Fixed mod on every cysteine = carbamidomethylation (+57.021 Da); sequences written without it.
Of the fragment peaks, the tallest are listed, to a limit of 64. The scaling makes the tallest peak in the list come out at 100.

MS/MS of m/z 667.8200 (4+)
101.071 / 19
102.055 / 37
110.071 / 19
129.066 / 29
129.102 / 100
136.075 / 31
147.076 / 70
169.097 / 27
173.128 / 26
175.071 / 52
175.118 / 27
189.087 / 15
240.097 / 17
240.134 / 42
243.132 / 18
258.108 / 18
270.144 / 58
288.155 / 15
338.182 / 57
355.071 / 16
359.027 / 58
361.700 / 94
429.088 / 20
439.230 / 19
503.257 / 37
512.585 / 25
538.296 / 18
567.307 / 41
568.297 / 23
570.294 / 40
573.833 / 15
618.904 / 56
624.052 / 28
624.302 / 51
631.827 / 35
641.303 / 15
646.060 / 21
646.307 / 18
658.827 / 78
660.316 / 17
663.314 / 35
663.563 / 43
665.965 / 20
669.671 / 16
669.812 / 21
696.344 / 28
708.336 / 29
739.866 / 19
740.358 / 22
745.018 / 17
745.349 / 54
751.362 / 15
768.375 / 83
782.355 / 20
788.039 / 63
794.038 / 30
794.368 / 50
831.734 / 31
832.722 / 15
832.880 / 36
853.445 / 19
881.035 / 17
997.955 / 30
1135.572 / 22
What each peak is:
* 101.07 = immonium Q
* 102.06 = immonium E
* 136.08 = immonium Y
* 147.08 = a2
* 175.07 = b2
* 175.12 = y1
* 270.14 = b3-H2O
* 288.16 = b3
* 338.18 = y2
* 361.70 = y5^2
* 503.26 = y8^2
* 512.59 = y13^3
* 567.31 = y9^2
* 624.05 = y21^4
* 624.30 = y21^4 isotope
* 631.83 = y10^2
* 663.31 = precursor-NH3^4
* 663.56 = precursor-NH3^4 isotope
* 696.34 = y11^2
* 708.34 = y18^3
* 739.87 = y12^2
* 768.38 = y13^2
* 794.04 = y20^3
* 794.37 = y20^3 isotope
* 831.73 = y21^3
* 997.96 = y17^2
Best match: SSIEQKSNEEGSEEKGPEVREYR picked at isotope +1
Certainty: 90%
Mods: none; Chemical formula: C109H175N33O45; Calculated monoisotopic mass: 2666.2420 Da; Explained intensity: 49%; Protein: 14-3-3 protein sigma (SFN, P31947); Protein positions: 63-85; Protein's organism: Homo sapiens

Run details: The sample material stems from Homo sapiens. Note that fragmentation was by HCD.